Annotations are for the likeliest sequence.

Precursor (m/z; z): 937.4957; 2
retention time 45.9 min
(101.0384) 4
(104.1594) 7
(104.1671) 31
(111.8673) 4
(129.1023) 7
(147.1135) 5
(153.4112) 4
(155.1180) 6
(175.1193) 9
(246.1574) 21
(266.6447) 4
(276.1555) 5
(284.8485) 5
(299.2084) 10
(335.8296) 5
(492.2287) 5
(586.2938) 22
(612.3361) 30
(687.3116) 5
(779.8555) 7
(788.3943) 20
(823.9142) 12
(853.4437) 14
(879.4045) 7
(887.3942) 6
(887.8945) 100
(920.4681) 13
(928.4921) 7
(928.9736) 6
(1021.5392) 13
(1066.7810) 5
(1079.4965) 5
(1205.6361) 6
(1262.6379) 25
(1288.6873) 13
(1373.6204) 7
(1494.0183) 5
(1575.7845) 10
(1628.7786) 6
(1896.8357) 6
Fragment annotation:
ion	m/z
y1	175.1193
y2	246.1574
b3	299.2084
y6	586.2938
b6	612.3361
y17++	788.3943
y18++	823.9142
b9	853.4437
prec-H2O++	928.4921
prec-NH3++	928.9736
b11	1021.5392
y13	1205.6361
y14	1262.6379
b14	1288.6873
y17	1575.7845
Best candidate: KVAPTDGPSPAPAVPGADAR
How sure: 90%
Competing matches: none in contention
Formula: C81H132N24O27; Precursor error: +4.0 ppm; Backbone bonds with an ion: 9 of 19; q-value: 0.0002; From protein: Ribonuclease (AXG93_1027s1120, A0A176W327); Measured neutral mass: 1872.977 Da; Order not fixed by the main ion series: K1-V2, P4-D6, P8-S9, P10-A11, P12-V14, P15-D18

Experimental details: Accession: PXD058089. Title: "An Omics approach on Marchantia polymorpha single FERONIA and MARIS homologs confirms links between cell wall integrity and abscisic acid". The sample was sourced from Marchantia polymorpha. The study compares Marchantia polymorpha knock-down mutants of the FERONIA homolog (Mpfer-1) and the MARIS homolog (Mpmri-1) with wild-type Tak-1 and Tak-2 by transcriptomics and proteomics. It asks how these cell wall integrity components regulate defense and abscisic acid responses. Recorded for this sample: run type: fraction series; material: thallus with rhizoids; pooled conditions: Tak-1, Tak-2, Mpfer-1, Mpmri-1; extract: strong cation exchange fractionation; fraction: SCX fraction 7. Peptides were generated by digestion with trypsin. The measurements used Q Exactive Plus as the mass spectrometer and HCD for fragmentation.